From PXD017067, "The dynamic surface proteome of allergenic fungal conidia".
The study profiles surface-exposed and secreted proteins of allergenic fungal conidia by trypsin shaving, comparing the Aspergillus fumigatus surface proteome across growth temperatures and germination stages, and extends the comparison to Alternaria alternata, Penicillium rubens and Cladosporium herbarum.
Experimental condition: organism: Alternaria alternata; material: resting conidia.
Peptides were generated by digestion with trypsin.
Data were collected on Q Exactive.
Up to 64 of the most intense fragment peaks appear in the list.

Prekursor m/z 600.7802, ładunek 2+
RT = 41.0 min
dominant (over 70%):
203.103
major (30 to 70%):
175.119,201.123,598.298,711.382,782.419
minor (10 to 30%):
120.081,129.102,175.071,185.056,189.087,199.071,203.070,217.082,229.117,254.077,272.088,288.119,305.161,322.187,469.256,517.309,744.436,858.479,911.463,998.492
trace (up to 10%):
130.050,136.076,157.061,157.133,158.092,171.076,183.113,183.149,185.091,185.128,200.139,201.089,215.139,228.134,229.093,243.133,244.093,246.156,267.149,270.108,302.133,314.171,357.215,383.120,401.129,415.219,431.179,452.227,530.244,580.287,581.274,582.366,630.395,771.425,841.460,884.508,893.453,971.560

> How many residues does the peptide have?
10 amino acid residues.

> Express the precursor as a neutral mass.
It is 1199.546 Da, since (m/z − 1.00728) × 2 gives that value.

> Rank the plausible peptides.
DSSEAIEFFR (confidence 99%)

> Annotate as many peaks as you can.
y1 at 175.119; y2 at 322.187; y3 at 469.256; y4 at 598.298; y5 at 711.382; y6 at 782.419; y7 at 911.463; y8 at 998.492; y1-NH3 at 158.092; y2-NH3 at 305.161; y3-NH3 at 452.227; y4-H2O at 580.287; y4-NH3 at 581.274; y7-H2O at 893.453; b2-H2O at 185.056; b3-H2O at 272.088; b4-H2O at 401.129; a2 at 175.071; internal AI-CO at 157.133; internal AI at 185.128; internal SE-CO at 189.087; internal SE-H2O at 199.071; internal IE-CO at 215.139; internal SE at 217.082; internal IE at 243.133; internal SEA-H2O at 270.108; internal SEA at 288.119; internal EAI at 314.171; F immonium at 120.081

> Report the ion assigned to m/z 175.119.
m/z 175.119 represents y1, namely the last residue (R), charge 1+.

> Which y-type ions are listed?
y1, y2, y3, y4, y5, y6, y7 and y8.